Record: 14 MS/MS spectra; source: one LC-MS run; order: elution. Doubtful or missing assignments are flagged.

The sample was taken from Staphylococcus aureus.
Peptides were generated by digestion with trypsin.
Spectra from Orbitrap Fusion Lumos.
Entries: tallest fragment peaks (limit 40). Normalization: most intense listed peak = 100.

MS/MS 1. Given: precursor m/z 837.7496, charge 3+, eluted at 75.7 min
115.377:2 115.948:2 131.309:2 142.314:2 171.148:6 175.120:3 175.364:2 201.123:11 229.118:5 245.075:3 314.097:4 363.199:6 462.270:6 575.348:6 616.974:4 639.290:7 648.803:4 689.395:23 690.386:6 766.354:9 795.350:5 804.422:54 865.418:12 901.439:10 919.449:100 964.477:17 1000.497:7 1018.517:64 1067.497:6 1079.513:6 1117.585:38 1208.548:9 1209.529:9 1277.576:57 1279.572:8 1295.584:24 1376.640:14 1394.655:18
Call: DLSNAGAHVVDESVVVDN(deam)NIVTSR - high; or DLSNAGAHVVDESVVVDNN(deam)IVTSR - very low
Elemental formula: C104H171N31O41
From protein: Uncharacterized protein SAV1875 (SAV1875, P0A0K0)
Observed mass: 2510.227 Da
Fragment ions for the leading candidate:
115.377 2 ?
115.948 2 ?
131.309 2 ?
142.314 2 ?
171.148 6 ?
175.120 3 y1
175.364 2 ?
201.123 11 a2
229.118 5 b2
245.075 3 DE internal
314.097 4 ?
363.199 6 y3
462.270 6 y4
575.348 6 y5
616.974 4 ?
639.290 7 b13-H2O(2+)
648.803 4 ?
689.395 23 y6
690.386 6 ?
766.354 9 b8
795.350 5 ?
804.422 54 y7
865.418 12 b9
901.439 10 y8-H2O
919.449 100 y8
964.477 17 b10
1000.497 7 ?
1018.517 64 y9
1067.497 6 ?
1079.513 6 b11
1117.585 38 y10
1208.548 9 b12
1209.529 9 ?
1277.576 57 b13-H2O
1279.572 8 ?
1295.584 24 b13
1376.640 14 b14-H2O
1394.655 18 b14

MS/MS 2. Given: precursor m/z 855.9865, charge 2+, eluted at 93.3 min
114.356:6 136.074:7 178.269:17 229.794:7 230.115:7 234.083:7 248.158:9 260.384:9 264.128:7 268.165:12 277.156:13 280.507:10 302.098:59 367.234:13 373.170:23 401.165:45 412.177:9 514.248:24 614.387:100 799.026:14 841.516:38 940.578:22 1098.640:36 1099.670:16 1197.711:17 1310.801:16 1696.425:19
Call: DADVIVSAVGK(ac)PGLVTK - high
Elemental formula: C76H131N19O25
From protein: Bifunctional protein FolD (folD, A0A2X2JT03)
Observed mass: 1709.958 Da
Fragment ions:
114.356 6 ?
136.074 7 ?
178.269 17 ?
229.794 7 ?
230.115 7 ?
234.083 7 ?
248.158 9 y2
260.384 9 ?
264.128 7 ?
268.165 12 K(ac)P internal
277.156 13 ?
280.507 10 ?
302.098 59 b3
367.234 13 PGLV internal
373.170 23 a4
401.165 45 b4
412.177 9 ?
514.248 24 b5
614.387 100 y6
799.026 14 ?
841.516 38 y8
940.578 22 y9
1098.640 36 y11
1099.670 16 ?
1197.711 17 y12
1310.801 16 y13
1696.425 19 ?

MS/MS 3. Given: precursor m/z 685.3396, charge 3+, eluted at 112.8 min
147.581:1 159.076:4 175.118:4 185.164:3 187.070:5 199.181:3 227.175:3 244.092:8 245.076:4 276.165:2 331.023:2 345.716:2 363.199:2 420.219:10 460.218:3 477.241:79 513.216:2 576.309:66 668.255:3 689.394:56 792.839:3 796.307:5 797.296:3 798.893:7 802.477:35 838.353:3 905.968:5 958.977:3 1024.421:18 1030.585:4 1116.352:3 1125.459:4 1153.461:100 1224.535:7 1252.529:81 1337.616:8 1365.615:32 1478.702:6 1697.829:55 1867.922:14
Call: DAGLTNSDIDEVILVGGSTR with a sodium ion in place of a proton (+21.982 Da) (unlocalised) - high
Observed mass: 2052.997 Da
Fragment ions:
147.581 1 ?
159.076 4 a2
175.118 4 y1
185.164 3 ?
187.070 5 b2
199.181 3 IL-CO internal
227.175 3 IL internal
244.092 8 b3
245.076 4 DE internal
276.165 2 y2
331.023 2 ?
345.716 2 ?
363.199 2 y3
420.219 10 y4
460.218 3 y5-NH3
477.241 79 y5
513.216 2 ?
576.309 66 y6
668.255 3 ?
689.394 56 y7
792.839 3 ?
796.307 5 b8
797.296 3 ?
798.893 7 y15(2+)
802.477 35 y8
838.353 3 ?
905.968 5 y17(2+)
958.977 3 ?
1024.421 18 b10
1030.585 4 y10
1116.352 3 ?
1125.459 4 a11
1153.461 100 b11
1224.535 7 a12
1252.529 81 b12
1337.616 8 a13
1365.615 32 b13
1478.702 6 b14
1697.829 55 y16
1867.922 14 y18

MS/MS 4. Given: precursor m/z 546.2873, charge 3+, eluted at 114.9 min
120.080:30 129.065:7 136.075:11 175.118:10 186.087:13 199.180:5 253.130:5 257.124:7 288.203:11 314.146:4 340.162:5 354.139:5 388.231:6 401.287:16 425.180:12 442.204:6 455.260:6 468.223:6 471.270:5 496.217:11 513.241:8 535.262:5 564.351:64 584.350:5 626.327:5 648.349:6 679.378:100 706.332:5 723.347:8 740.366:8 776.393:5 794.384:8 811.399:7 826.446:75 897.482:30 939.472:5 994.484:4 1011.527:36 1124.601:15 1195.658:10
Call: GAGANAALNAFDYIIR - very high
Elemental formula: C73H113N21O22
From protein: Alkyl hydroperoxide reductase subunit F (ahpF, P66012)
Observed mass: 1635.840 Da
Fragment ions:
120.080 30 Imm-F
129.065 7 b2
136.075 11 Imm-Y
175.118 10 y1
186.087 13 b3
199.180 5 ?
253.130 5 ?
257.124 7 b4
288.203 11 y2
314.146 4 AGAN internal
340.162 5 ?
354.139 5 b5-NH3
388.231 6 ?
401.287 16 y3
425.180 12 b6-NH3
442.204 6 b6
455.260 6 ?
468.223 6 ?
471.270 5 ?
496.217 11 b7-NH3
513.241 8 b7
535.262 5 ?
564.351 64 y4
584.350 5 ?
626.327 5 b8
648.349 6 ?
679.378 100 y5
706.332 5 ?
723.347 8 b9-NH3
740.366 8 b9
776.393 5 ?
794.384 8 b10-NH3
811.399 7 b10
826.446 75 y6
897.482 30 y7
939.472 5 ?
994.484 4 ?
1011.527 36 y8
1124.601 15 y9
1195.658 10 y10

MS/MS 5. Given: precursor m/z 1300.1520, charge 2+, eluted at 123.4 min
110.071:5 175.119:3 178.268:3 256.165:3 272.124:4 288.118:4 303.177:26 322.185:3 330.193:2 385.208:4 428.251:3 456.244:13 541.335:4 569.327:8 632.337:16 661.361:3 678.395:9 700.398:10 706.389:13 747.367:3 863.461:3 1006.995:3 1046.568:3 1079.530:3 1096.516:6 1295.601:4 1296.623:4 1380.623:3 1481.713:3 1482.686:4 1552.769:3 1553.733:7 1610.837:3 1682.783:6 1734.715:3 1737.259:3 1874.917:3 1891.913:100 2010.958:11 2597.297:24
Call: ALAEALHPIEAWAQSYVDLTDQR with an M+2 precursor - moderate; or ALAEALHPIEAWAQ(deam)SYVDLTDQR with an M+1 precursor - very low
From protein: MarR family transcriptional regulator (yybR, A0A380DUY9)
Observed mass: 2598.289 Da (M+2 peak)
Fragment ions for the leading candidate:
110.071 5 Imm-H
175.119 3 y1
178.268 3 ?
256.165 3 b3
272.124 4 AEA internal
288.118 4 ?
303.177 26 y2
322.185 3 ALH internal
330.193 2 ?
385.208 4 b4
428.251 3 a5
456.244 13 b5
541.335 4 a6
569.327 8 b6
632.337 16 y5
661.361 3 ?
678.395 9 a7
700.398 10 ?
706.389 13 b7
747.367 3 y6
863.461 3 ?
1006.995 3 ?
1046.568 3 ?
1079.530 3 ?
1096.516 6 y9
1295.601 4 ?
1296.623 4 ?
1380.623 3 ?
1481.713 3 y12
1482.686 4 ?
1552.769 3 ?
1553.733 7 ?
1610.837 3 ?
1682.783 6 ?
1734.715 3 ?
1737.259 3 ?
1874.917 3 ?
1891.913 100 y16
2010.958 11 y17-H2O
2597.297 24 parent

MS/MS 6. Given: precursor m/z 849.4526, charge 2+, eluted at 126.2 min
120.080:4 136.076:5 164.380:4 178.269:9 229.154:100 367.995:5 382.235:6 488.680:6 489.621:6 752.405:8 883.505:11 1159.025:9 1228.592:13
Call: KDDIVQAITDELGAPL - low
Observed mass: 1696.891 Da
Fragment ions:
120.080 4 ?
136.076 5 ?
164.380 4 ?
178.269 9 ?
229.154 100 y2
367.995 5 ?
382.235 6 ?
488.680 6 ?
489.621 6 ?
752.405 8 b7-H2O
883.505 11 b8
1159.025 9 ?
1228.592 13 b11

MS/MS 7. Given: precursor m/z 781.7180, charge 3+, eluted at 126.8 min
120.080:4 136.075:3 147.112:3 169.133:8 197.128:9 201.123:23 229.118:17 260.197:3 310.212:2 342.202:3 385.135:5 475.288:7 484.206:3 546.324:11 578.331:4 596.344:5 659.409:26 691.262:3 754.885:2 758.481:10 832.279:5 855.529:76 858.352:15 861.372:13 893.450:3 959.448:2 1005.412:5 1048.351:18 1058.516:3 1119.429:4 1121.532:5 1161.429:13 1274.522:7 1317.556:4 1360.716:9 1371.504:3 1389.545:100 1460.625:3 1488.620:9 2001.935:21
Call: DLLSEYDFPGDDVPVIAGSALK with a sodium ion in place of a proton (+21.982 Da) (unlocalised) - high
From protein: Elongation factor Tu (tuf, P64028)
Observed mass: 2342.132 Da
Fragment ions:
120.080 4 Imm-F
136.075 3 Imm-Y
147.112 3 y1
169.133 8 VP-CO internal
197.128 9 VP internal
201.123 23 a2
229.118 17 b2
260.197 3 y2
310.212 2 PVI internal
342.202 3 b3
385.135 5 PGDD internal
475.288 7 y5
484.206 3 PGDDV internal
546.324 11 y6
578.331 4 ?
596.344 5 ?
659.409 26 y7
691.262 3 ?
754.885 2 ?
758.481 10 y8
832.279 5 ?
855.529 76 y9
858.352 15 b7
861.372 13 ?
893.450 3 y17(2+)
959.448 2 ?
1005.412 5 b8
1048.351 18 ?
1058.516 3 ?
1119.429 4 ?
1121.532 5 ?
1161.429 13 ?
1274.522 7 b11
1317.556 4 ?
1360.716 9 ?
1371.504 3 ?
1389.545 100 b12
1460.625 3 a13
1488.620 9 b13
2001.935 21 y19

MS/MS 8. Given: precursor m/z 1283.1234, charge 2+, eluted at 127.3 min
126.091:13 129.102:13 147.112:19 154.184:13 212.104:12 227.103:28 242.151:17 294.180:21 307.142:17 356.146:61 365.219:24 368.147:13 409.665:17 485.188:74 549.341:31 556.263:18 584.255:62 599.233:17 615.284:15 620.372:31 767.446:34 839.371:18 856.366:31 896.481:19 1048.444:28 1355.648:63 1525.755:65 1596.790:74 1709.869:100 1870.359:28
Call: ASNPEEEVIAK(ac)ADDSAEFAALAFK - low
Observed mass: 2564.232 Da
Fragment ions:
126.091 13 Imm-K(ac)-NH3
129.102 13 y1-H2O
147.112 19 y1
154.184 13 ?
212.104 12 NP internal
227.103 28 PE internal
242.151 17 AK(ac) internal
294.180 21 y2
307.142 17 ?
356.146 61 PEE internal
365.219 24 y3
368.147 13 ?
409.665 17 ?
485.188 74 PEEE internal
549.341 31 y5
556.263 18 ?
584.255 62 PEEEV internal
599.233 17 ?
615.284 15 ?
620.372 31 y6
767.446 34 y7
839.371 18 ?
856.366 31 b8
896.481 19 y8
1048.444 28 ?
1355.648 63 y13
1525.755 65 y14
1596.790 74 y15
1709.869 100 y16
1870.359 28 ?

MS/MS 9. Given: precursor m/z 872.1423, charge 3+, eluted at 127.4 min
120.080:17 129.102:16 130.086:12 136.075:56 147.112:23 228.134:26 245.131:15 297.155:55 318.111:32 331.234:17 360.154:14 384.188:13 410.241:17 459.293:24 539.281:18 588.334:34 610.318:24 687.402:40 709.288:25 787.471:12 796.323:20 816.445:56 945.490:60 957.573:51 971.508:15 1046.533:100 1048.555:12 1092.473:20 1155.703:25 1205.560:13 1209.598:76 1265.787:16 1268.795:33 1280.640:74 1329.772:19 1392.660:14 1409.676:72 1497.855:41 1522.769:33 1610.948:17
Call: VQQYEDQIINDLK(but)GLLAIESVR - low
Observed mass: 2613.405 Da
Fragment ions:
120.080 17 ?
129.102 16 ?
130.086 12 ?
136.075 56 Imm-Y
147.112 23 ?
228.134 26 b2
245.131 15 ?
297.155 55 ?
318.111 32 ?
331.234 17 ?
360.154 14 ?
384.188 13 ?
410.241 17 ?
459.293 24 ?
539.281 18 ?
588.334 34 ?
610.318 24 ?
687.402 40 ?
709.288 25 ?
787.471 12 y7
796.323 20 ?
816.445 56 ?
945.490 60 ?
957.573 51 y9
971.508 15 ?
1046.533 100 ?
1048.555 12 ?
1092.473 20 ?
1155.703 25 y10
1205.560 13 ?
1209.598 76 ?
1265.787 16 ?
1268.795 33 y11
1280.640 74 ?
1329.772 19 ?
1392.660 14 ?
1409.676 72 ?
1497.855 41 y13
1522.769 33 ?
1610.948 17 y14

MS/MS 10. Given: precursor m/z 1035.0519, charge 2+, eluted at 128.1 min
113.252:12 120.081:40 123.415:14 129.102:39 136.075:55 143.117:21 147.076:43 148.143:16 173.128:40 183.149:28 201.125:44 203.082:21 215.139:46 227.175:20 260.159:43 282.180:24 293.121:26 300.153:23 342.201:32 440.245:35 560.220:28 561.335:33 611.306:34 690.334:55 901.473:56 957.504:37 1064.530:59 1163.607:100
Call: TVGSLPSHDGLVSM(ox)LLSVLQ - high
Elemental formula: C90H153N23O30S
From protein: Large ribosomal subunit protein uL10 (rplJ, P66048)
Observed mass: 2068.089 Da
Fragment ions:
113.252 12 ?
120.081 40 ?
123.415 14 ?
129.102 39 ?
136.075 55 ?
143.117 21 ?
147.076 43 y1
148.143 16 ?
173.128 40 a2
183.149 28 ?
201.125 44 b2
203.082 21 ?
215.139 46 ?
227.175 20 LL internal
260.159 43 y2
282.180 24 ?
293.121 26 ?
300.153 23 ?
342.201 32 y3-NH3
440.245 35 b5-H2O
560.220 28 ?
561.335 33 ?
611.306 34 ?
690.334 55 b14-H2O(2+)
901.473 56 ?
957.504 37 ?
1064.530 59 b11
1163.607 100 b12

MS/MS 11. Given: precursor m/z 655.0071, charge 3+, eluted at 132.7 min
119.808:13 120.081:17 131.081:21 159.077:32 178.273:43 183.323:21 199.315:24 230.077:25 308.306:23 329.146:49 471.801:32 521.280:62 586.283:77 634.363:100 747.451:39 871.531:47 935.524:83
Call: SAVDNVVEDVSTIIM(ox)NIK - high
Elemental formula: C83H143N21O31S
From protein: DNA-directed RNA polymerase subunit alpha (rpoA, P66705)
Observed mass: 1961.999 Da
Fragment ions:
119.808 13 ?
120.081 17 ?
131.081 21 a2
159.077 32 b2
178.273 43 ?
183.323 21 ?
199.315 24 ?
230.077 25 DN internal
308.306 23 ?
329.146 49 VDN internal
471.801 32 ?
521.280 62 y4
586.283 77 b6
634.363 100 y5
747.451 39 y6
871.531 47 y8-CH4SO
935.524 83 y8

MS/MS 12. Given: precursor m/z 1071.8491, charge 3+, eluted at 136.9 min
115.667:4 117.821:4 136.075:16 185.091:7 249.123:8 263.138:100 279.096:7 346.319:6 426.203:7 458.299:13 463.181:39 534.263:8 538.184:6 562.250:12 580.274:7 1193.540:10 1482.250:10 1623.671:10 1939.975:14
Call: DDYGSGTAIHPQTGELLALVSTPSYDVYPF - low
Observed mass: 3212.525 Da
Fragment ions:
115.667 4 ?
117.821 4 ?
136.075 16 Imm-Y
185.091 7 PS internal
249.123 8 ?
263.138 100 y2
279.096 7 DY internal
346.319 6 ?
426.203 7 y3
458.299 13 ?
463.181 39 PSYD internal
534.263 8 ?
538.184 6 b5
562.250 12 PSYDV internal
580.274 7 ?
1193.540 10 ?
1482.250 10 ?
1623.671 10 ?
1939.975 14 b19

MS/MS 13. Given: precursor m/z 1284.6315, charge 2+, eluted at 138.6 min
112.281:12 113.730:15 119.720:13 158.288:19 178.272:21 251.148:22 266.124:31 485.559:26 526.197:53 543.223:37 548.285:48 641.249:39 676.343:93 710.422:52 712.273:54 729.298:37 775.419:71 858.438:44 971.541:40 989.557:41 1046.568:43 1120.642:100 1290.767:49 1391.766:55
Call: DAQNNWDFWTGLPEALHQVTIL - high
Elemental formula: C118H170N30O35
Observed mass: 2567.248 Da
Fragment ions:
112.281 12 ?
113.730 15 ?
119.720 13 ?
158.288 19 ?
178.272 21 ?
251.148 22 ?
266.124 31 HQ internal
485.559 26 ?
526.197 53 b5-NH3
543.223 37 b5
548.285 48 PEALH internal
641.249 39 ?
676.343 93 PEALHQ internal
710.422 52 y6
712.273 54 b6-NH3
729.298 37 b6
775.419 71 ?
858.438 44 ?
971.541 40 ?
989.557 41 ?
1046.568 43 ?
1120.642 100 y10
1290.767 49 y12
1391.766 55 y13

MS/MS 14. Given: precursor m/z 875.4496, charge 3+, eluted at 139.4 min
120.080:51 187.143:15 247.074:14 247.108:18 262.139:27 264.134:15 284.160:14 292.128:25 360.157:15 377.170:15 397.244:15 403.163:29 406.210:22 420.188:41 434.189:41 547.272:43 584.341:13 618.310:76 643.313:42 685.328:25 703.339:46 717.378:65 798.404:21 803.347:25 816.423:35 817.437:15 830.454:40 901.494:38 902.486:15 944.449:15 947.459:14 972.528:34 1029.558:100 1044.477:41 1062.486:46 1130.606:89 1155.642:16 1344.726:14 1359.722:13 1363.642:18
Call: QYQPSVIMDFATLTGAAIVALGDDK - very high
Elemental formula: C117H186N28O38S
Observed mass: 2623.327 Da
Fragment ions:
120.080 51 Imm-F
187.143 15 ?
247.074 14 MD internal
247.108 18 ?
262.139 27 y2
264.134 15 a2
284.160 14 PSV internal
292.128 25 b2
360.157 15 IMD internal
377.170 15 y3
397.244 15 PSVI internal
403.163 29 b3-NH3
406.210 22 ?
420.188 41 b3
434.189 41 y4
547.272 43 y5
584.341 13 ?
618.310 76 y6
643.313 42 PSVIMD internal
685.328 25 b6-H2O
703.339 46 b6
717.378 65 y7
798.404 21 b7-H2O
803.347 25 ?
816.423 35 b7
817.437 15 ?
830.454 40 y8
901.494 38 y9
902.486 15 ?
944.449 15 ?
947.459 14 b8
972.528 34 y10
1029.558 100 y11
1044.477 41 b9-H2O
1062.486 46 b9
1130.606 89 y12
1155.642 16 ?
1344.726 14 y14
1359.722 13 ?
1363.642 18 b12-H2O